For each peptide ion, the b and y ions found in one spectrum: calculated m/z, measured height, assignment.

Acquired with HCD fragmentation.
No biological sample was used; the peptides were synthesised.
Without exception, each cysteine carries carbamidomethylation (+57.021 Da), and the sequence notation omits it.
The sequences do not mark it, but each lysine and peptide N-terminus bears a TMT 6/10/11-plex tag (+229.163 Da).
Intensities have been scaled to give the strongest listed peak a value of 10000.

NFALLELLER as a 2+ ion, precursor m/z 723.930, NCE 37
175.119,10000[y1] 917.529,8901[b6] 675.403,7798[b4] 344.213,5498[b1] 562.319,5400[b3] 530.330,4600[y4]
788.487,4399[b5] 491.282,3201[b2] 1030.613,3201[b7] 956.578,2500[y8] 1103.646,2500[y9] 772.456,1700[y6]
885.540,1700[y7] 659.372,1200[y5] 1272.740,1100[b9] 304.162,900[y2] 1143.698,800[b8] 417.246,700[y3]

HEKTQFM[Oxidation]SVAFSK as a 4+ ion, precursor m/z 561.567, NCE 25
681.413,10000[y4] 610.376,7500[y3] 463.308,6802[y2] 817.442,5000[b10++] 545.297,4900[b10+++] 488.595,4800[b8+++]
459.585,3799[b7+++] 732.389,3301[b8++] 781.924,3101[b9++] 521.618,2700[b9+++] 376.276,2300[y1] 305.692,1600[y3++]
688.873,1600[b7++] 541.822,1300[b5++] 615.356,1200[b6++] 410.573,1100[b6+++] 867.514,700[y6] 623.331,400[b12+++]
232.158,300[y2++] 341.210,300[y4++] 594.320,300[b11+++] 780.482,300[y5] 427.268,200[b3++] 477.792,200[b4++]
890.976,200[b11++] 361.550,100[b5+++]

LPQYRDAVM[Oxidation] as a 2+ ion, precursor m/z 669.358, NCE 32
343.254,10000[b1] 995.461,7002[y8] 586.835,3701[b8++] 501.782,3401[b6++] 537.301,1700[b7++] 568.366,1500[b3]
166.053,1400[y1] 444.269,700[b5++] 265.122,500[y2] 498.234,400[y8++] 1073.594,400[b7] 440.307,200[b2]
770.350,200[y6] 898.409,200[y7] 1172.662,200[b8]

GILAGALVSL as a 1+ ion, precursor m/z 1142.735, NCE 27
924.608,10000[b8] 825.540,7202[b7] 712.456,4500[b6] 584.397,3301[b4] 1011.640,2800[b9] 513.360,2400[b3]
400.276,1400[b2] 641.418,1400[b5] 287.192,200[b1] 743.466,200[y8]

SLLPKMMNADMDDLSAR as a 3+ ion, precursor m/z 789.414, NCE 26
446.272,10000[y4] 780.438,9199[b10++] 960.985,8301[b13++] 903.472,5298[b12++] 561.299,5000[y5] 807.367,4600[y7]
543.370,3701[b3] 912.436,2900[y14++] 630.385,2400[b7++] 175.119,2100[y1] 564.864,1801[b6++] 687.406,1600[b8++]
1017.527,1500[b14++] 430.286,1300[b2] 499.344,1300[b5++] 317.202,1100[b1] 722.925,1000[b9++] 968.978,900[y15++]
1096.562,700[b16++] 1025.520,600[y16++] 333.188,400[y3]

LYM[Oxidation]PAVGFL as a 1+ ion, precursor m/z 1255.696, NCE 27
653.353,10000[b3] 920.511,8599[b6] 506.318,4299[b2] 603.350,4099[y6] 1124.601,3701[b8] 821.443,3601[b5]
343.254,2100[b1] 977.533,2100[b7] 750.385,1000[y7] 435.260,300[y4]

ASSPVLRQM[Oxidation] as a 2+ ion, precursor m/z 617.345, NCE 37
671.393,10000[b5] 470.793,6699[b7++] 784.477,4600[b6] 475.271,3501[b3] 534.822,2600[b8++] 301.207,2100[b1]
388.239,1801[b2] 166.053,1000[y1] 933.482,1000[y8] 759.418,900[y6] 572.324,400[b4] 294.112,300[y2]

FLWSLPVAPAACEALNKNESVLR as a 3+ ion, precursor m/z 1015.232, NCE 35
876.518,10000[b5] 763.434,8398[b4] 1084.588,7598[y18++] 490.323,6401[b2] 377.239,5601[b1] 951.009,5601[y15++]
676.402,4399[b3] 1143.676,3201[b8] 986.528,2800[y16++] 1072.639,2800[b7] 1901.011,2800[y15] 175.119,2400[y1]
474.303,2000[y4] 686.909,2000[y10++] 1184.646,2000[y20++] 1277.686,1600[y21++] 1188.690,1200[y8] 1372.811,1200[y10]
1661.884,1200[y12] 717.389,800[y6] 831.446,800[y12++] 866.964,800[y13++] 1074.647,800[y7] 1301.774,800[y9]
1501.854,800[y11] 1732.921,800[y13] 1972.048,800[y16] 288.203,400[y2] 537.827,400[y7++] 651.391,400[y9++]
902.483,400[y14++] 973.571,400[b6]

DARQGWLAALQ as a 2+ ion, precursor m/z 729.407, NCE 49
147.076,10000[y1] 472.251,6147[b6++] 345.197,5625[b1] 528.793,5625[b7++] 379.211,2396[b5++] 564.312,1979[b8++]
572.335,1979[b3] 260.160,1875[y2] 943.495,1771[b6] 416.234,1666[b2] 757.415,1146[b5]

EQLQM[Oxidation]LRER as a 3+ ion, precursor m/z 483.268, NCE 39
487.271,10000[b2] 175.119,5898[y1] 600.355,3000[b3] 359.213,2600[b1] 287.177,2000[y4++] 304.162,1500[y2]
728.414,800[b4] 460.263,500[y3] 230.635,400[y3++] 545.295,200[y8++] 572.821,200[b7++] 637.342,200[b8++]

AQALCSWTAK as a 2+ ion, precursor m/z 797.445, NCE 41
429.266,10000[b2] 500.303,8999[b3] 301.207,7598[b1] 376.276,6899[y1] 613.387,5200[b4] 548.361,5098[y3]
447.313,4800[y2] 773.418,4099[b5] 860.450,3701[b6] 981.503,3301[y6] 821.472,2800[y5] 734.440,2100[y4]
1094.587,1600[y7] 1147.577,1500[b8] 1046.529,1400[b7] 1165.624,1100[y8] 1293.682,700[y9] 1218.614,600[b9]

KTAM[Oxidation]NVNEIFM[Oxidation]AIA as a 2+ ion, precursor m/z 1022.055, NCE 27
920.989,10000[b12++] 885.470,8198[b11++] 738.418,6699[b9++] 811.952,6299[b10++] 681.876,5200[b8++] 977.531,4099[b13++]
1475.829,900[b9] 1119.660,700[b6] 1362.745,700[b8] 568.280,600[y5] 587.428,600[b1] 421.212,500[y4]
617.355,500[b7++] 1020.591,300[b5] 1023.518,300[y9] 1233.703,300[b7] 681.364,200[y6] 688.476,200[b2]
759.513,200[b3] 906.548,200[b4] 1622.898,200[b10]

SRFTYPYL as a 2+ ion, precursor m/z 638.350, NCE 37
491.271,10000[b6++] 392.218,4700[y3] 442.745,4399[b5++] 572.803,4399[b7++] 884.483,3501[b5] 295.165,3301[y2]
361.213,2000[b4++] 721.419,1400[b4] 132.102,1100[y1] 555.281,600[y4] 473.303,500[b2] 317.202,400[b1]
620.372,400[b3] 1144.599,400[b7]

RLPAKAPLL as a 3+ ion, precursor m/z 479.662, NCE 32
342.239,10000[y3] 548.374,9361[b6++] 512.855,5958[b5++] 193.639,4042[b1++] 653.442,3405[b8++] 132.102,2979[y1]
526.357,2340[y8++] 413.276,2127[y4] 469.815,2127[y7++] 245.186,1916[y2] 938.624,1703[y7] 250.181,1490[b2++]
386.271,1490[b1] 499.355,1277[b2] 596.900,1064[b7++] 334.226,851[b4++] 770.534,851[y5] 596.408,426[b3]
667.445,426[b4]